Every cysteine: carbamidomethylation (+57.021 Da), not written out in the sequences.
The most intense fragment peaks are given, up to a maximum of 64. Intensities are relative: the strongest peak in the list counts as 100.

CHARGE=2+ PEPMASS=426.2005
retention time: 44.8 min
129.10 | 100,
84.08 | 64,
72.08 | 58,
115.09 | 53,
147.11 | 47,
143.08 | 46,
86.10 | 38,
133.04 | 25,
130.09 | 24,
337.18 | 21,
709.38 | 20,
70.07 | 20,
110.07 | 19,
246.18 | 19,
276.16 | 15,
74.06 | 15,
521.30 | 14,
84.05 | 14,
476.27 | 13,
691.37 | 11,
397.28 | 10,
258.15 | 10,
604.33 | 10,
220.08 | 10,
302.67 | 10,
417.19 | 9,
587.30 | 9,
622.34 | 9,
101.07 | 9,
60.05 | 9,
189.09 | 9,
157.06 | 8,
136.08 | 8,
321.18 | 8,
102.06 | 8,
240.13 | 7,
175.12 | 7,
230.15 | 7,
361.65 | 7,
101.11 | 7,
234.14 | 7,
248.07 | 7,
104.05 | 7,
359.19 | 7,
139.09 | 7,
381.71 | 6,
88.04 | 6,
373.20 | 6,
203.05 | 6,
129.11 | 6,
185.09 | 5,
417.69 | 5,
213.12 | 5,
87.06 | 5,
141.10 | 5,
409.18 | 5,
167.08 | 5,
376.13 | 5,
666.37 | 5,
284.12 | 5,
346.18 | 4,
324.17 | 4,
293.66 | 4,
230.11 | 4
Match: CSQSIEK (prob. 99%)
Mods: only the fixed ones; Monoisotopic mass: 850.3855 Da; Precursor error: +1.1 ppm; Species: Saccharomyces cerevisiae; Observed mass: 850.386 Da; Residues the ladder does not order: S4-I5
Ion assignments: immonium S at 60.05 | immonium E-H2O at 84.05 | immonium K-NH3 at 84.08 | immonium L/I at 86.10 | immonium Q at 101.07 | immonium K at 101.11 | immonium E at 102.06 | y1-H2O at 129.10 | y1-NH3 at 130.09 | a1 at 133.04 | y1 at 147.11 | a2 at 220.08 | b2 at 248.07 | y2-H2O at 258.15 | y2 at 276.16 | y5-H2O++ at 293.66 | y5++ at 302.67 | y6-H2O++ at 337.18 | y6++ at 346.18 | b3 at 376.13 | precursor-H2O++ at 417.19 | precursor-NH3++ at 417.69 | y4 at 476.27 | y5-NH3 at 587.30 | y5 at 604.33 | y6 at 691.37
Probably mixed in: AASTSLSSK (2+, m/z 426.23): b2 at 143.08 | b3 at 230.11 | y2 at 234.14 | y3 at 321.18 | y6 at 622.34 | y7 at 709.38

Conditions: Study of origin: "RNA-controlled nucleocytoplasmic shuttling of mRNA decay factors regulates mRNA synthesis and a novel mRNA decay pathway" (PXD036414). The biological source of the sample is Saccharomyces cerevisiae. Experimental condition: treatment: anti-FLAG pull-down (bait Xrn1-FLAG); extract: SDS-PAGE in-gel tryptic digest. Enzymatic digestion was performed using trypsin. How were the spectra acquired? On Q Exactive, using HCD.